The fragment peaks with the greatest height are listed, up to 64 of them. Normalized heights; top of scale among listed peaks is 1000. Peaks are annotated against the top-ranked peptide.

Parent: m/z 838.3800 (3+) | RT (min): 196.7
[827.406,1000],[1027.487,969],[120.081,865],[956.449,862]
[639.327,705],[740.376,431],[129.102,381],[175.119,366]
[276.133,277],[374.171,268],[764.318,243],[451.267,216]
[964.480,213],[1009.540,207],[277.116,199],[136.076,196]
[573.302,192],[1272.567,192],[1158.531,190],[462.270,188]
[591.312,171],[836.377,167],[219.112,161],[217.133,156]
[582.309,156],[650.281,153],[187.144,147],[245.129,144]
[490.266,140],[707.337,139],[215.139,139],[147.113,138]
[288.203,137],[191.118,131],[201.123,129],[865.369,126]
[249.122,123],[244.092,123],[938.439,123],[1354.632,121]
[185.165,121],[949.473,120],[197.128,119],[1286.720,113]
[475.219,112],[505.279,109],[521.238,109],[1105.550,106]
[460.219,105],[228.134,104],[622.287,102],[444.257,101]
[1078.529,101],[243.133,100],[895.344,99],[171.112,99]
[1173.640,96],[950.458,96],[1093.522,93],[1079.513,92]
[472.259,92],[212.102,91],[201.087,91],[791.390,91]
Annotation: 827.41 = y7, 1027.49 = y9, 120.08 = Imm-F, 956.45 = y8, 639.33 = y5, 740.38 = y6, 175.12 = y1, 374.17 = int. PFE, 451.27 = y3, 964.48 = b9, 277.12 = int. FE, 136.08 = Imm-Y, 573.30 = b6-H2O, 1272.57 = y11, 1158.53 = y10, 462.27 = a5, 591.31 = b6, 219.11 = b2, 217.13 = int. PF-CO, 582.31 = y4, 650.28 = int. PFEFE, 187.14 = int. IT-CO, 245.13 = int. PF, 490.27 = b5, 215.14 = int. IT, 288.20 = y2, 191.12 = a2, 249.12 = int. FE-CO, 244.09 = int. EN, 938.44 = y8-H2O, 1354.63 = b12, 197.13 = int. IT-H2O, 475.22 = int. TPFE, 521.24 = int. PFEF, 171.11 = int. GI, 472.26 = b5-H2O, 201.09 = int. AE
Putative IDs:
1. FATGITPFEFENMAESTGMYLR selected as M+1 | 0.65
2. FATGITPFEFEN(deam)MAESTGMYLR | 0.25
Either deamidation, or the instrument picked a heavier isotope.
Protein: Zinc finger CCHC domain-containing protein 8 (ZCCHC8, Q6NZY4)
Position in protein: 666-687
Protein's organism: Homo sapiens

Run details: The sample was sourced from Homo sapiens. Recorded for this sample: run type: fraction series; strain: HEK293; material: cells; dose: 250 µg peptide; fraction: 02. Proteins were proteolysed with trypsin. Fragmentation method: HCD.